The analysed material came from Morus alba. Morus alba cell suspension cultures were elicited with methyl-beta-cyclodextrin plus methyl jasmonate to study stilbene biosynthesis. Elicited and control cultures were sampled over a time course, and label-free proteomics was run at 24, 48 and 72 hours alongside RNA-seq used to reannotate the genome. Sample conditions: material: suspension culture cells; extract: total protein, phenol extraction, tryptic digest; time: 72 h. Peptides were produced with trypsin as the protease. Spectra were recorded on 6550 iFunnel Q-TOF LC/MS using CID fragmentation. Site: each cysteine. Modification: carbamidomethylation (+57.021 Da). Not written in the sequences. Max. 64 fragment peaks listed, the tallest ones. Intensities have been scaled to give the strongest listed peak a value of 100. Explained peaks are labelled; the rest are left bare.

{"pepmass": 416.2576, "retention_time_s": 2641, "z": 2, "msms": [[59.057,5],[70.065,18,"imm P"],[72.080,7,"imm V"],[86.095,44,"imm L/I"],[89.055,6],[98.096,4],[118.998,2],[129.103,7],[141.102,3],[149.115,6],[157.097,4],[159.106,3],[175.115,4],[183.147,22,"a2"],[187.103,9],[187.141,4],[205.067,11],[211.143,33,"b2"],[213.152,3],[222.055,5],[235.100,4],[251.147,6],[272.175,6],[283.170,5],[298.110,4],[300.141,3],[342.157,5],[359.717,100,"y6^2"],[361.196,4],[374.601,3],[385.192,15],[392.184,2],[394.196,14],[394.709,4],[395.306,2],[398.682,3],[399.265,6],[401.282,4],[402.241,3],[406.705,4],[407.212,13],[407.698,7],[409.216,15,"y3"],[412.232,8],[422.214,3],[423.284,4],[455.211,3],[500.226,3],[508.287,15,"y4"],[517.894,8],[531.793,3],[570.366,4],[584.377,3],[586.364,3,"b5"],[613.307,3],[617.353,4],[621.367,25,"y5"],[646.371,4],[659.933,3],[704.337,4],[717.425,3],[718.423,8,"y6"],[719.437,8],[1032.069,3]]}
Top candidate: LPLVYAR
Probability: 99%
Modifications: none; Elemental formula: C40H66N10O9; Matched intensity: 52%; Bond coverage: 5 of 6; Source protein: Subtilisin-like protease (L484_008170, W9SXT6); Measured neutral mass: 830.501 Da; Order not shown by the fragments: A6-R7